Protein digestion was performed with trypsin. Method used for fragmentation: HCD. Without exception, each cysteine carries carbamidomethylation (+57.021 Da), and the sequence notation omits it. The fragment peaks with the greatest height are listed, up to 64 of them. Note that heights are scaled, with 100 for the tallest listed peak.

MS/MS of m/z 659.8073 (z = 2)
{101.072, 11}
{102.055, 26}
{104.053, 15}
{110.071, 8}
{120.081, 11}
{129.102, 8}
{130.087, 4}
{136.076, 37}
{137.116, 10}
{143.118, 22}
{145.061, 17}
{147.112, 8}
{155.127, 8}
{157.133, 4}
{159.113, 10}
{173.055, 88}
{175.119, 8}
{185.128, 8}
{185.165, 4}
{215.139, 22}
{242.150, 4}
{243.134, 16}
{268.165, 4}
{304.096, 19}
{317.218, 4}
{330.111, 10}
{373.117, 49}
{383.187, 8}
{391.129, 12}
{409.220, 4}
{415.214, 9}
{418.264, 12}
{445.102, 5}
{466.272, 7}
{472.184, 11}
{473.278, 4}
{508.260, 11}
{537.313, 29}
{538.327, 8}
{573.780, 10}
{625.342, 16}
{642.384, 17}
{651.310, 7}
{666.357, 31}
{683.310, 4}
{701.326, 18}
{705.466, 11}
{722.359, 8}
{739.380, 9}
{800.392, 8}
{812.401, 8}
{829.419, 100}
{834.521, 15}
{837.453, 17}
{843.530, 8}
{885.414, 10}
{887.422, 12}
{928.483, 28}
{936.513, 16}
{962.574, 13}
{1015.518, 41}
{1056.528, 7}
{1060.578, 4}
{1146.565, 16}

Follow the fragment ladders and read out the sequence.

Neutral mass 1317.600 Da (precursor m/z 659.8073, 2+).

y series, read from the C-terminus, beginning at water plus a proton (19.018):
y1 147.112: +128.094 = K
y3 466.272: +319.160 = maybe R + Y; order not shown
y4 537.313: +71.041 = A
y5 666.357: +129.044 = E
y6 829.419: +163.062 = Y
y7 928.483: +99.064 = V
y8 1015.518: +87.035 = S
y9 1146.565: +131.047 = M
Remaining mass between the last y ion and MH+: 172.04 = maybe D + G; order not shown

b ions: N-terminus first, starting mass one proton (1.007):
b? 173.055: +172.048 = maybe D + G; order not shown
b? 304.096: +131.041 = M
b? 391.129: +87.033 = S

That gives [172.048 Da]MSVYEA[319.160 Da]K; these steps do not settle the rest.

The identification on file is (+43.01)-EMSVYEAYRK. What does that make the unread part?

172.048: (+43.01)-E, 172.048 by calculation
319.160: YR, 319.164 by calculation
Whole peptide: calculated 1317.602 Da, measured 1317.600.

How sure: near certain, 99%
Interpreted peaks:
829.419	y6
173.055	b1
373.117	b3-H2O
1015.518	y8
136.076	Y immonium
666.357	y5
537.313	y4
928.483	y7
102.055	E immonium
304.096	b2
145.061	a1
1146.565	y9
104.053	M immonium
391.129	b3
472.184	b4-H2O
508.260	y8²⁺
573.780	y9²⁺
415.214	y6²⁺
129.102	y1-H2O
812.401	y6-NH3
147.112	y1
466.272	y3
130.087	y1-NH3